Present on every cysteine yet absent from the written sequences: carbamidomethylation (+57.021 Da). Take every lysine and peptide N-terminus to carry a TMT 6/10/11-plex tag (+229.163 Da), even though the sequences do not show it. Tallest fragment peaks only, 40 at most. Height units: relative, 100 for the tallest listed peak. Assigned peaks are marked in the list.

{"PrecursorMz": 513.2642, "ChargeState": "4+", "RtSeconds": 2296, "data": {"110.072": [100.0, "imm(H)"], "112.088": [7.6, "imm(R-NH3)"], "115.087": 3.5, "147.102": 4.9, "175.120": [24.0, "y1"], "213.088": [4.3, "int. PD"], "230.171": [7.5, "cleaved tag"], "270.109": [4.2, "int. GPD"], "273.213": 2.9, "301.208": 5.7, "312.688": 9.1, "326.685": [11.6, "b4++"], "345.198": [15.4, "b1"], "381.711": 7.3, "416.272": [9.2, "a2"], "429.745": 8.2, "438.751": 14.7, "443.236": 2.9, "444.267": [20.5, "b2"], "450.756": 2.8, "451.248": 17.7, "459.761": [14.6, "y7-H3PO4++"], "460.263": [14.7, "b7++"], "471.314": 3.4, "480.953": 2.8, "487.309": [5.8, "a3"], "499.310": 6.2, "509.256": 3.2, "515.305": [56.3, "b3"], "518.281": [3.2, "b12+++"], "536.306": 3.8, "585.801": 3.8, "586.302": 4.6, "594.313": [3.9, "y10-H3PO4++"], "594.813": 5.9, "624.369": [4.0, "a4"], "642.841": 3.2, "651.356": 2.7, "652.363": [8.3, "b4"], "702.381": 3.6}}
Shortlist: {"DVAHLGPDPHRQS[+79.9663]RR": "99%"}
Mods: phosphorylation on S13; Calculated mass: 2049.0221 Da; Explained intensity: 72%; Backbone bonds with an ion: 7 of 14; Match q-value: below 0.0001; Source protein: Dihydropyrimidinase-related protein 2 (Dpysl2, A0AAQ4VMY7); Position in protein: 70-84; Residues whose order the peaks leave open: L5-P7, D8-Q12, S13-R14

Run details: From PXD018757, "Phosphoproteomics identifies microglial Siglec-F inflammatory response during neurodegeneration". Taxon: Mus musculus. Sample conditions: method: TMT labelled, phosphopeptide enrichment, LC-MS/MS. The digestion used trypsin. Fragmentation was carried out by HCD.